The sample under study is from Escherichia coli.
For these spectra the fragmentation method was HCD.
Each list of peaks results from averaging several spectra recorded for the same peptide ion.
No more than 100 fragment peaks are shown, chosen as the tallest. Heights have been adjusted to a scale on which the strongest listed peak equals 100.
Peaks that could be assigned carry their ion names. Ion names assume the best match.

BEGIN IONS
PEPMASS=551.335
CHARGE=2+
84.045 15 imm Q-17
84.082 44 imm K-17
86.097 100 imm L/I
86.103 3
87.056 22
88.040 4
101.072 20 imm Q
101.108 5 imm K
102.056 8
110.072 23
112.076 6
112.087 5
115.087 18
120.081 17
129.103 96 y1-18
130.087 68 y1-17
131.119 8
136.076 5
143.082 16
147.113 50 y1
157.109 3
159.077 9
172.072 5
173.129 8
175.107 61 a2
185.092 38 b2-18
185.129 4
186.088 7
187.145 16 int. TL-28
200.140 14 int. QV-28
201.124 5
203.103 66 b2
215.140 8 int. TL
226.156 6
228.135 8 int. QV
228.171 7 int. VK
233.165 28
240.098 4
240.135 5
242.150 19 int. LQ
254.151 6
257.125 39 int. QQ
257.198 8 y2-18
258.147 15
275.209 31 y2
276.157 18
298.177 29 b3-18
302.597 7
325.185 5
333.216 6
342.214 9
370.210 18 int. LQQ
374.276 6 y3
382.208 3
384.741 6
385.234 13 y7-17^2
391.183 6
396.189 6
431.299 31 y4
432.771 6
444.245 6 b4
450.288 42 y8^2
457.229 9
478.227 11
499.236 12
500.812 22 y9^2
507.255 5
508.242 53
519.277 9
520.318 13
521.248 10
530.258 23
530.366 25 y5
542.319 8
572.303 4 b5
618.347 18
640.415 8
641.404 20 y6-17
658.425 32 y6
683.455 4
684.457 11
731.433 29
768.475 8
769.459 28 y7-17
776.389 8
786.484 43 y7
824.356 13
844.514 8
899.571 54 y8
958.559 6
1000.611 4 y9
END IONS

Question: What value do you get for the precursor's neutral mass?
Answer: 1100.655 Da, from (m/z − 1.00728) × 2.

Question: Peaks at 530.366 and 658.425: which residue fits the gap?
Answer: For a gap of 128.059, the match is glutamine (Q), with residue mass 128.059.

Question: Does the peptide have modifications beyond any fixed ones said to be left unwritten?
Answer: No, none.

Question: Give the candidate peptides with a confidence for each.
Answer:
1) TTLQQVGVKK (99%)

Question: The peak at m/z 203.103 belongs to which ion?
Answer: The peak at m/z 203.103 is b2: the first 2 residues (TT), charge 1+.

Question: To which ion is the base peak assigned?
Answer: The peak at m/z 86.097 is imm L/I: the immonium ion of leucine or isoleucine.